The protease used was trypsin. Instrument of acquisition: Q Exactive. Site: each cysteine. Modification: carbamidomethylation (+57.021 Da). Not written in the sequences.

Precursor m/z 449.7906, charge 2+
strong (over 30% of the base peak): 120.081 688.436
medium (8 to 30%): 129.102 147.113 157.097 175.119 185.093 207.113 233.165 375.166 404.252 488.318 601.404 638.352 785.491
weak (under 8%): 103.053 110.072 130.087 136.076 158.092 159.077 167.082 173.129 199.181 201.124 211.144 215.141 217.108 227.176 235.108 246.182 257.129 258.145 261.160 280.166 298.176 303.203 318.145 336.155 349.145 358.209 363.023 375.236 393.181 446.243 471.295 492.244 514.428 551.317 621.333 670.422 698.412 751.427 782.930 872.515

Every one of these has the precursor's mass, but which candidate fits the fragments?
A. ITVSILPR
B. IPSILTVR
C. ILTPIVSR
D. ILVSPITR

Answer B: IPSILTVR.

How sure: 99%
Marked peaks: 175.119 [y1 +R] | 375.236 [y3 +TV] | 488.318 [y4 +L] | 601.404 [y5 +I] | 688.436 [y6 +S] | 785.491 [y7 +P] | 211.144 [b2 +IP] | 298.176 [b3 +S] | 158.092 [y1-NH3] | 358.209 [y3-NH3] | 471.295 [y4-NH3] | 670.422 [y6-H2O] | 280.166 [b3-H2O]